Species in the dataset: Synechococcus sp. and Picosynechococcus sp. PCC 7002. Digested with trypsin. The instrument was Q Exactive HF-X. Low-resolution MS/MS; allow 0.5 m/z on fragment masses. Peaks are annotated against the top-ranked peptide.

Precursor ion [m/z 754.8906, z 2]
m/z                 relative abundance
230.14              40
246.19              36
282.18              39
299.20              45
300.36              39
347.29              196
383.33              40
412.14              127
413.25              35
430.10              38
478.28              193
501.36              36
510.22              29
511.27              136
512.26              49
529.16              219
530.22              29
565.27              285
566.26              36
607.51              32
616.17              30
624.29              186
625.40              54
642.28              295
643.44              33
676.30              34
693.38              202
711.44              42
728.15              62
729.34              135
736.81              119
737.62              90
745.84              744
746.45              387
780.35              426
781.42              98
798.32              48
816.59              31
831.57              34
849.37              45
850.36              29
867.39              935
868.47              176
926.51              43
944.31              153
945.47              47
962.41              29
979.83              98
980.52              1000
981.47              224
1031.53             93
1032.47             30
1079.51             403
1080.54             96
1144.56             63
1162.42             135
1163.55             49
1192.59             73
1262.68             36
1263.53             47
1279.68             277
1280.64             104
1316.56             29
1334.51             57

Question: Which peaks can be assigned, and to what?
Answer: {"y9": 980.52, "y8": 867.39, "precursor-H2O++": 745.84, "y7": 780.35, "y10": 1079.51, "b6": 642.28, "y5": 565.27, "y12": 1279.68, "y9 isotope": 981.47, "b5": 529.16, "y6": 693.38, "y3": 347.29, "y4": 478.28, "b6-H2O": 624.29, "y8 isotope": 868.47, "b5-H2O": 511.27, "b7": 729.34, "b11": 1162.42, "b4-H2O": 412.14, "y12 isotope": 1280.64, "y7 isotope": 781.42, "y10 isotope": 1080.54, "b10": 1031.53, "y11": 1192.59, "b11-H2O": 1144.56, "b13": 1334.51, "b11 isotope": 1163.55, "b12": 1263.53, "b3-H2O": 299.20, "y8-H2O": 849.37, "b9-H2O": 926.51, "b7-H2O": 711.44, "b2": 230.14, "b4": 430.10, "a5": 501.36, "y5 isotope": 566.26, "y2": 246.19, "y12-NH3": 1262.68, "y6-NH3": 676.30, "b6 isotope": 643.44, "b10 isotope": 1032.47, "b13-H2O": 1316.56, "b5 isotope": 530.22, "y9-H2O": 962.41}

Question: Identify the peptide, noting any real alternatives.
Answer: TQSLVISSQSMTAR
Probability: 99%

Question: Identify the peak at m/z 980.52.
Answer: At m/z 980.52 the ion is y9, which denotes the last 9 residues (ISSQSMTAR), charge 1+.